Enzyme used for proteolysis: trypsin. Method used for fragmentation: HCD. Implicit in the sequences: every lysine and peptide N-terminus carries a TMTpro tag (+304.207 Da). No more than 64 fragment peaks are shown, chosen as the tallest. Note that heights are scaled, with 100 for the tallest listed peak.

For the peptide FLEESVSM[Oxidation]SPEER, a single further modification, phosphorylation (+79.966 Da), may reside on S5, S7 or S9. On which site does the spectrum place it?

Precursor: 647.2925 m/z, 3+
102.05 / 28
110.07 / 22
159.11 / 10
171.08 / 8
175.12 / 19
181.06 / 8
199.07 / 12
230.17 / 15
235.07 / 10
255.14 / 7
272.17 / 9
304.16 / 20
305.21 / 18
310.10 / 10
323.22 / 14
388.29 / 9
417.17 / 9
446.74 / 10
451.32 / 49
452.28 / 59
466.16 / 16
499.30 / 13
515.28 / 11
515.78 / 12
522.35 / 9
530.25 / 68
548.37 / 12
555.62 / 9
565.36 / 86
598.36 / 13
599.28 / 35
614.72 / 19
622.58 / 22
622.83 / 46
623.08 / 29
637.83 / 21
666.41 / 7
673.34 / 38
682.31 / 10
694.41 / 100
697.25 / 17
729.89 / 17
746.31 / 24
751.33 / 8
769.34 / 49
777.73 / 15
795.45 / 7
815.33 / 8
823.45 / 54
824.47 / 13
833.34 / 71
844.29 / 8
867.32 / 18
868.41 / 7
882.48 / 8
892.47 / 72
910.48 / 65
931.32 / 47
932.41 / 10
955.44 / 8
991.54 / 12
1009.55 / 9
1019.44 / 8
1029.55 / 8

Placement on S9 fits y5 at 697.25 and y6 at 844.29; placement on S7 does not. y5 at 697.25, b5 at 910.48 and y7 at 931.32 will fit S9 but will not fit S5. Modification site S9, peptide FLEESVSM[Oxidation]S[Phospho]PEER.

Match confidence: near certain, 99%
Fragment matches: {"102.05": "imm. E", "175.12": "y1", "235.07": "int(SM[Oxidation])", "304.16": "y2", "305.21": "tag ion", "417.17": "y7-H3PO4^2", "452.28": "b1", "466.16": "y7^2", "530.25": "y4", "565.36": "b2", "599.28": "y5-H3PO4", "666.41": "a3", "694.41": "b3", "697.25": "y5", "746.31": "y6-H3PO4", "795.45": "a4", "823.45": "b4", "833.34": "y7-H3PO4", "844.29": "y6", "867.32": "y7-CH4SO", "882.48": "a5", "892.47": "b5-H2O", "910.48": "b5", "931.32": "y7", "932.41": "y8-H3PO4", "991.54": "b6-H2O", "1009.55": "b6", "1019.44": "y9-H3PO4"}